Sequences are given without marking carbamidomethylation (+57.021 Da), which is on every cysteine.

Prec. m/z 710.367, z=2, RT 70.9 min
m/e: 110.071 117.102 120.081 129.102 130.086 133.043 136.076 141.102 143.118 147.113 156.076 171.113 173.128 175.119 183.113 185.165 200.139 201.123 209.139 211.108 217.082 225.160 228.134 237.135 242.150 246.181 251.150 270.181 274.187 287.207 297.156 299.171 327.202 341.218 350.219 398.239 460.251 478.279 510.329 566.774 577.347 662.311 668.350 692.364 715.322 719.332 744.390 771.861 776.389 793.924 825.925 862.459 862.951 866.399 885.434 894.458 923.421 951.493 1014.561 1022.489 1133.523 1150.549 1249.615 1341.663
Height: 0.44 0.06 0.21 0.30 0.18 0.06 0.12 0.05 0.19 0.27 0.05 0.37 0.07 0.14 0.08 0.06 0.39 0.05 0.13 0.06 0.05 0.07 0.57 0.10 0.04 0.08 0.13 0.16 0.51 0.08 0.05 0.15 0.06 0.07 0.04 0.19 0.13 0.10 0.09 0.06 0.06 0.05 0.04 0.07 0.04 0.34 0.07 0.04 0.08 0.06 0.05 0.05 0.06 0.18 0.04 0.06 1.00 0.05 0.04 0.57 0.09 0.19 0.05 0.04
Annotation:
y1+ +R 175.119
y2+ +V 274.187
y4+ +AD 460.251
y6+ +SD 662.311
y7+ +G 719.332
y8+ +F 866.399
y9+ +G 923.421
y10+ +V 1022.489
y11+ +Q 1150.549
y12+ +V 1249.615
b2+ +VA 171.113
b3+ +V 270.181
b4+ +Q 398.239
y11-NH3+ 1133.523
y11-H2O++ 566.774
a2+ 143.118
internal VQ-CO 200.139
internal VQ 228.134
internal AVQ 299.171
internal VQV 327.202
immonium F 120.081
Ranking:
1. VAVQVGFGSDADVR | 0.99
Modified residues: none
Monoisotopic mass: 1418.7154 Da
Explained intensity: 60%
Bonds covered: 10 of 13
Species: Bos taurus
Observed mass: 1418.719 Da
Peptide ends: one end was not made by the enzyme

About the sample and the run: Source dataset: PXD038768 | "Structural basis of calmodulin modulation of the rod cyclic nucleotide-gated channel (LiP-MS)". Organism: Bos taurus. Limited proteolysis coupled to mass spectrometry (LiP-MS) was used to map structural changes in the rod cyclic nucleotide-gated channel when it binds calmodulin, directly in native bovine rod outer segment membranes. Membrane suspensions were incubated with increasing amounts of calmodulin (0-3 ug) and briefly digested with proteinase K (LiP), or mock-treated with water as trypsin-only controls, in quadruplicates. Sample details: material: rod outer segment membranes. For digestion, trypsin was used. Instrument: Orbitrap Exploris 480 (fragmentation by HCD).